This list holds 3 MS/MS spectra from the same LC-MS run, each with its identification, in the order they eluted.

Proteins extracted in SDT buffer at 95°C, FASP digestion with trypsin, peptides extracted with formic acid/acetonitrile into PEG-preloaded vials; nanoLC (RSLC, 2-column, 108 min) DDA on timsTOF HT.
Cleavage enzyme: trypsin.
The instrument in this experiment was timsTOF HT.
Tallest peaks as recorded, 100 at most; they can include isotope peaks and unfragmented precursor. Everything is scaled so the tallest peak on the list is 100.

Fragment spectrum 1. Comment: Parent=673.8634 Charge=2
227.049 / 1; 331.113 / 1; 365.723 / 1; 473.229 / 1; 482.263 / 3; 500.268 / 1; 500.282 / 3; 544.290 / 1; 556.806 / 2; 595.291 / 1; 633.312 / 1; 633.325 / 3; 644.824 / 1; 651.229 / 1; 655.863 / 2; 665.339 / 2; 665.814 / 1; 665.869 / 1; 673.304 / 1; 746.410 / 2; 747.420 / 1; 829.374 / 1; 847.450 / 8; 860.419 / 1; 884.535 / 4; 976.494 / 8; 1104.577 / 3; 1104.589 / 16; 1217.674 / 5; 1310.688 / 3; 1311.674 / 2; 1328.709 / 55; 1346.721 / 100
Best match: ELKETLENSGVK
Posterior probability: 0.99
Mass error: +2.5 ppm | Explained intensity: 63%
Annotation:
482.263	b(4)-H2O
500.268	b(4)
544.290	y(10)-NH3^2
633.325	y(6)
665.339	p-NH3^2
746.410	y(7)
847.450	y(8)
976.494	y(9)
1104.589	y(10)
1217.674	y(11)
1346.721	p

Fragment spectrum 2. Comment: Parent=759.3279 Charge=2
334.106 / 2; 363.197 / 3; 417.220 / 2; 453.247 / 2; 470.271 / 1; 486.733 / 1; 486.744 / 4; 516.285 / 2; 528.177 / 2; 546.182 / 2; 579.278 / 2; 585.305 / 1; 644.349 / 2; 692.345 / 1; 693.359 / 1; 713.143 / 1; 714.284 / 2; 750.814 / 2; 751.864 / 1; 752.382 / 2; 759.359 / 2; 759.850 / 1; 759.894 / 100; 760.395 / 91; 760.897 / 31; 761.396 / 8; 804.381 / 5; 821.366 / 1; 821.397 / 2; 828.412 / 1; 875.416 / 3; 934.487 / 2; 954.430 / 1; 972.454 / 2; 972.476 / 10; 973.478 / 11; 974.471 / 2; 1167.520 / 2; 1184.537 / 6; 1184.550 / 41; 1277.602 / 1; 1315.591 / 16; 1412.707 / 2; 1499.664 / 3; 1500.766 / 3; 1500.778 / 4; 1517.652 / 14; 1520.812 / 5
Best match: SDMPDPAC(+57.02)QVNQR
Posterior probability: 0.99
Mass error: +0.9 ppm | Explained intensity: 29%
Annotation:
334.106	b(3)
417.220	y(3)
486.733	y(8)^2
516.285	y(4)
528.177	b(5)-H2O
546.182	b(5)
644.349	y(5)
714.284	b(7)
750.814	p-NH3^2
804.381	y(6)
875.416	y(7)
972.476	y(8)
973.478	y(8) iso1
1167.520	y(10)-NH3
1184.550	y(10)
1315.591	y(11)
1517.652	p

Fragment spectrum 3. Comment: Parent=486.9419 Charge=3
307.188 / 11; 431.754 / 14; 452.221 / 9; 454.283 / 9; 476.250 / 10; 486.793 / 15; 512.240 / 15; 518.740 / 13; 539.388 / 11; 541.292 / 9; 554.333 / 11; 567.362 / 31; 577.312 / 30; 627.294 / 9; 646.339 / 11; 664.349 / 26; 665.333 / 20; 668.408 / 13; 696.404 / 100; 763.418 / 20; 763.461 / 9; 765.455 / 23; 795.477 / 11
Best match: SRPILEVSGLTMR
Posterior probability: 0.90
Mass error: +1.0 ppm | Explained intensity: 55%
Annotation:
454.283	b(4)
567.362	b(5)
577.312	y(5)
646.339	y(6)-H2O
664.349	y(6)
696.404	b(6)
763.418	y(7)
795.477	b(7)